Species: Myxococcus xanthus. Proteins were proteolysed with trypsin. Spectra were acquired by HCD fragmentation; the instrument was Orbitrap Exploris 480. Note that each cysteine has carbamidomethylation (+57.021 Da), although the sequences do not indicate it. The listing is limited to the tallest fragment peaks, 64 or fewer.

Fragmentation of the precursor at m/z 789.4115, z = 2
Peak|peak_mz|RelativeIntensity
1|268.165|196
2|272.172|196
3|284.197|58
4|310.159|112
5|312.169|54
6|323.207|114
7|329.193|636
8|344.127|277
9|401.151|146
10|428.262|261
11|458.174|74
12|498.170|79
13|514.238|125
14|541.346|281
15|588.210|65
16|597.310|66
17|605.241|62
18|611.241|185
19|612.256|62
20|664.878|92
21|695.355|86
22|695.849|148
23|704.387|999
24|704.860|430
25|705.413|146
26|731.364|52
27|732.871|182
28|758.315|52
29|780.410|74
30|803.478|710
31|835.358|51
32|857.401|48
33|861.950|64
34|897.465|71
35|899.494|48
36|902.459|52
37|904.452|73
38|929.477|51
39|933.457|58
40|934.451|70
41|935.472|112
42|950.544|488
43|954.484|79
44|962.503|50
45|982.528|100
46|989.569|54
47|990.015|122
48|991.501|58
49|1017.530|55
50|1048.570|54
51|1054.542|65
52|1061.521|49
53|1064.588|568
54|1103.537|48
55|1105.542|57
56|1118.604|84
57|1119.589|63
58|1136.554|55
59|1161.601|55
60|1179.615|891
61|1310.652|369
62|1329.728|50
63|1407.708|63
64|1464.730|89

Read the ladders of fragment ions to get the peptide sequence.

Precursor neutral mass is 1576.808 Da (m/z 789.4115, charge state 2+).

The y ladder begins at 19.018 (water plus a proton) and is read from the C-terminus:
y2 272.172: +253.154 = tentatively P + R, order unknown
y3 329.193: +57.021 = G
y4 428.262: +99.069 = V
y5 541.346: +113.084 = L/I
y7 803.478: +262.132 = tentatively V + Y, order unknown
y8 950.544: +147.066 = F
y9 1064.588: +114.044 = N
y10 1179.615: +115.027 = D
y11 1310.652: +131.037 = M
y12 1407.708: +97.056 = P
y13 1464.730: +57.022 = G
Gap between the last y ion and the whole peptide (MH+): 113.09 = L/I

b ions in order from the N-terminus, measured from a proton (1.007):
b(n) 268.165: +267.158 = residues left unassigned
b(n) 514.238: +246.073 = tentatively D + M, order unknown

Putting the steps together: LGPMDNF[262.132]LVG[253.154]. This is not a full sequence. L = Leu or Ile.

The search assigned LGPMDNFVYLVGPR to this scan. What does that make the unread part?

262.132 Da is VY, whose residues add up to 262.132.
253.154 Da is PR, whose residues add up to 253.154.
The whole peptide comes to 1576.807 Da, against 1576.808 measured.

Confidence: 99%
Peak identities: 1179.615 = y10 | 803.478 = y7 | 329.193 = y3 | 1064.588 = y9 | 950.544 = y8 | 1310.652 = y11 | 541.346 = y5 | 344.127 = int PMD | 428.262 = y4 | 272.172 = y2 | 268.165 = b3 | 732.871 = y13++ | 695.849 = y12-NH3++ | 401.151 = int GPMD | 514.238 = b5 | 1464.730 = y13 | 695.355 = y12-H2O++ | 780.410 = parent-H2O++ | 458.174 = int PMDN | 1407.708 = y12 | 605.241 = int PMDNF | 1161.601 = y10-H2O | 312.169 = y3-NH3 | 758.315 = b7-NH3